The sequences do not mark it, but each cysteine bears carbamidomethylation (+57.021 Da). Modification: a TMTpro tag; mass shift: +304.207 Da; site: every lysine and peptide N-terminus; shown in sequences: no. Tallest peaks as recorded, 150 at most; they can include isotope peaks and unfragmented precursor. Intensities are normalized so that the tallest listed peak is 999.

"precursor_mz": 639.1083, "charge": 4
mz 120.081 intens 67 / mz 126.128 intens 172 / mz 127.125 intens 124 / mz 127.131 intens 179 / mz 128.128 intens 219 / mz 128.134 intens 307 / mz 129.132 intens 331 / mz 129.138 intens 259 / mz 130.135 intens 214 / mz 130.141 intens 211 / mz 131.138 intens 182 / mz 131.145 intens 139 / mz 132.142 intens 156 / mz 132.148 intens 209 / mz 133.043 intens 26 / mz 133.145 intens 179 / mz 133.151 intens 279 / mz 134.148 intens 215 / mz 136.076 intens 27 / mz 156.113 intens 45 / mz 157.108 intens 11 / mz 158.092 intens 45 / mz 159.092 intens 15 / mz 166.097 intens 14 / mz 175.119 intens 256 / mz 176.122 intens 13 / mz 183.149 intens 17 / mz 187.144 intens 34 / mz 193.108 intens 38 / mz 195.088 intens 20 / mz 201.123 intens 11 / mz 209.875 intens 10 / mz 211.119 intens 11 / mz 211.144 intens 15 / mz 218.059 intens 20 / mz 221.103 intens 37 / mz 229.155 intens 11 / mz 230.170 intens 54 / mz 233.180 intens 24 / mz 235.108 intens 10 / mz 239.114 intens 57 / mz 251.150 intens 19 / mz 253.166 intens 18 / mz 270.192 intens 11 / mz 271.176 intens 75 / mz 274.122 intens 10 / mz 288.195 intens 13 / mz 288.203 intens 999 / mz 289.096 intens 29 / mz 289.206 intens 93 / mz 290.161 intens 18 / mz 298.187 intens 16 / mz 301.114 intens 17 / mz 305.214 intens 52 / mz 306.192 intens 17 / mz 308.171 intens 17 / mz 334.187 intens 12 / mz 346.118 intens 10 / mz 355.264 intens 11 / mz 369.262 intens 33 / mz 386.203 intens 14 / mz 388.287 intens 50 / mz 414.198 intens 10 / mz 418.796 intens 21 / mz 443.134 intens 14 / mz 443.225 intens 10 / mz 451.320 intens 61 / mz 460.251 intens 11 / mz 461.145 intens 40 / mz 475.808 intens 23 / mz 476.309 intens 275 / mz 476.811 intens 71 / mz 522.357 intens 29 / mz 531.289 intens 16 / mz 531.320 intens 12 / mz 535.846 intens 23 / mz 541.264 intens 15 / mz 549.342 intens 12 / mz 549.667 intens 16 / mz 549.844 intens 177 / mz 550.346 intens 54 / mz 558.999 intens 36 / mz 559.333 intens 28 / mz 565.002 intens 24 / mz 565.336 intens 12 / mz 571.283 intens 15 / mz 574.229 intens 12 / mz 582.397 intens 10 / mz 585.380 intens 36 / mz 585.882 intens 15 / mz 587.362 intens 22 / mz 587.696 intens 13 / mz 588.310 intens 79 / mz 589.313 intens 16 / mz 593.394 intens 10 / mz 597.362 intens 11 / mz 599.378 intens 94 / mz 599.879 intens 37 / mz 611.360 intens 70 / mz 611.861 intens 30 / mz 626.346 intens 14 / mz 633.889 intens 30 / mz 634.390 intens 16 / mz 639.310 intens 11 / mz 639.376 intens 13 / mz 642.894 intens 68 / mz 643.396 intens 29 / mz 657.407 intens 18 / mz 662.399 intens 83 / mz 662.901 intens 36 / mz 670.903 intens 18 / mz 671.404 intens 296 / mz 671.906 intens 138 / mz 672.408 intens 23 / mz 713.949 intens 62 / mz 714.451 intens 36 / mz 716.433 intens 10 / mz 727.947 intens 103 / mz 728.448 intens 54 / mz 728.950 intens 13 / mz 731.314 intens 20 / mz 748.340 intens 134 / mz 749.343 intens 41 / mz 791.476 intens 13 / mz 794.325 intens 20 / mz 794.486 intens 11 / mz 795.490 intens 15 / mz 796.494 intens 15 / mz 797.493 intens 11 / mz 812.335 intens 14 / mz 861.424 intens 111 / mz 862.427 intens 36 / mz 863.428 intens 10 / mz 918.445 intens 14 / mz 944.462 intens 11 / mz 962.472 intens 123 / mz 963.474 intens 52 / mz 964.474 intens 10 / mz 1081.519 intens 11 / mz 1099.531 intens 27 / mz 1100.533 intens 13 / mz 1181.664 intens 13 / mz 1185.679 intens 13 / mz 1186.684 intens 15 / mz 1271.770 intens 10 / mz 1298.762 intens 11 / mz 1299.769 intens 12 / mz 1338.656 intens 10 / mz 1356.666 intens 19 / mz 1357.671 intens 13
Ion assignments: 175.119 -> y1 +R, 288.203 -> y2 +I, 460.251 -> y4 +GD, 531.289 -> y5 +A, 588.310 -> y6 +G, 748.340 -> y7 +C, 861.424 -> y8 +L, 962.472 -> y9 +T, 1099.531 -> y10 +H, 1356.666 -> y13 +SGL, 369.262 -> b1++ +K, 418.796 -> b2++ +V, 476.309 -> b3++ +D, 549.844 -> b4++ +F, 599.378 -> b5++ +V, 642.894 -> b6++ +S, 671.404 -> b7++ +G, 727.947 -> b8++ +L, 531.320 -> b9+++ +H, 565.002 -> b10+++ +T, 157.108 -> y1-H2O, 158.092 -> y1-NH3, 270.192 -> y2-H2O, 271.176 -> y2-NH3, 386.203 -> y3-NH3, 443.225 -> y4-NH3, 571.283 -> y6-NH3, 731.314 -> y7-NH3, 944.462 -> y9-H2O, 1081.519 -> y10-H2O, 541.264 -> y10-H2O++, 1338.656 -> y13-H2O, 633.889 -> b6-H2O++, 662.399 -> b7-H2O++, 211.119 -> internal HT-CO, 218.059 -> internal CG, 221.103 -> internal HT-H2O, 239.114 -> internal HT, 251.150 -> internal LH, 274.122 -> internal LC, 289.096 -> internal CGA, 301.114 -> internal GAGD, 308.171 -> internal GLH, 346.118 -> internal CGAG, 120.081 -> imm(F), 133.043 -> imm(C(cam)), 305.214 -> intact tag, 126.128 -> reporter, 127.125 -> reporter, 127.131 -> reporter, 128.128 -> reporter, 128.134 -> reporter, 129.132 -> reporter, 129.138 -> reporter, 130.135 -> reporter, 130.141 -> reporter, 131.138 -> reporter, 131.145 -> reporter, 132.142 -> reporter, 132.148 -> reporter, 133.145 -> reporter, 133.151 -> reporter, 134.148 -> reporter, 176.122 -> y1 isotope, 289.206 -> y2 isotope, 476.811 -> b3++ isotope, 550.346 -> b4++ isotope, 565.336 -> b10+++ isotope, 589.313 -> y6 isotope, 599.879 -> b5++ isotope, 634.390 -> b6-H2O++ isotope, 643.396 -> b6++ isotope, 662.901 -> b7-H2O++ isotope, 671.906 -> b7++ isotope, 672.408 -> b7++ 2nd isotope, 728.448 -> b8++ isotope, 728.950 -> b8++ 2nd isotope, 749.343 -> y7 isotope, 862.427 -> y8 isotope, 863.428 -> y8 2nd isotope, 963.474 -> y9 isotope, 964.474 -> y9 2nd isotope, 1100.533 -> y10 isotope, 1357.671 -> y13 isotope
Potential peptides:
- KVDFVSGLHTLCGAGDIR | confident
Modifications: only the fixed ones; Molecular formula: C100[13C]14H187N27[15N]4O32S; Calculated monoisotopic mass: 2552.4030 Da; Explained intensity: 85%; Cleavages seen: 16 of 17; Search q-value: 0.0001; Measured neutral mass: 2552.404 Da; Stretches of unproven order: G15-D16

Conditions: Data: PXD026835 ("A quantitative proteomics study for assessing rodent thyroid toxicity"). The sample was prepared from Rattus norvegicus. The sample: strain: Wistar (RjHan:WI), male; material: liver; fraction: 2. Protein digestion was performed with trypsin. The spectra come from Q Exactive HF, and fragmentation was by HCD.